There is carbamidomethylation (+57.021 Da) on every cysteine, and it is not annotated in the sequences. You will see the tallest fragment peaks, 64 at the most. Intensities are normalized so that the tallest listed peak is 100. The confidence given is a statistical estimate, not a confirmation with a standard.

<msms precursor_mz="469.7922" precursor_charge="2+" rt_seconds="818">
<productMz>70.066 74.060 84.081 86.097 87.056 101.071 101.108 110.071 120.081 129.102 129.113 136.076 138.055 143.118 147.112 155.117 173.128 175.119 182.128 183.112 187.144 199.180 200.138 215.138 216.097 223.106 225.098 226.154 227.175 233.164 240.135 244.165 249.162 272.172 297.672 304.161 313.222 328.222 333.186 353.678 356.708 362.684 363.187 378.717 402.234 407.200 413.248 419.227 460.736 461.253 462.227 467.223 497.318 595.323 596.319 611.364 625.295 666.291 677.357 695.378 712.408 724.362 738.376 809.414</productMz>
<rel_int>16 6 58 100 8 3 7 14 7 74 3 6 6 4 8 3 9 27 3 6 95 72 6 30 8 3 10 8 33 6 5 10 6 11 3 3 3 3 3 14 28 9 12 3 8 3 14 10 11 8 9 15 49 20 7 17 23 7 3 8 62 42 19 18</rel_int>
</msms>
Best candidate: IITNPKPR
Reliability: 99%
Could also be: none close
PTMs: none
Error: -1.1 ppm
Intensity explained: 61%
Backbone bonds with an ion: 6 of 7
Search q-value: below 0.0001
Source protein: Fatty acid synthase (100121447, A0A7M7GC03)
Protein's organism: Nasonia vitripennis
Neutral mass: 937.570 Da
Residues whose order the peaks leave open: P5-K6
Ions assigned: 70.066 -> P immonium, 74.060 -> T immonium, 84.081 -> K-NH3 immonium, 86.097 -> L/I immonium, 87.056 -> N immonium, 101.108 -> K immonium, 129.113 -> R immonium, 175.119 -> y1, 187.144 -> internal-IT-CO, 199.180 -> a2, 215.138 -> internal-IT, 216.097 -> internal-TN, 226.154 -> internal-PK, 227.175 -> b2, 249.162 -> y4²⁺, 272.172 -> y2, 297.672 -> y5-NH3²⁺, 328.222 -> b3, 356.708 -> y6²⁺, 413.248 -> y7²⁺, 497.318 -> y4, 611.364 -> y5, 695.378 -> y6-NH3, 712.408 -> y6
Probable co-eluting peptide: KAIYEASR, 2+, precursor 469.26. Ions: 200.138 -> b2, 313.222 -> b3, 333.186 -> y3, 462.227 -> y4, 625.295 -> y5, 738.376 -> y6, 809.414 -> y7

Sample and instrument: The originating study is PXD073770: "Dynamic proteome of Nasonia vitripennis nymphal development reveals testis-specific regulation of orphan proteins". organism=Nasonia vitripennis. Peptides were generated by digestion with trypsin. For these measurements the instrument was Q Exactive HF.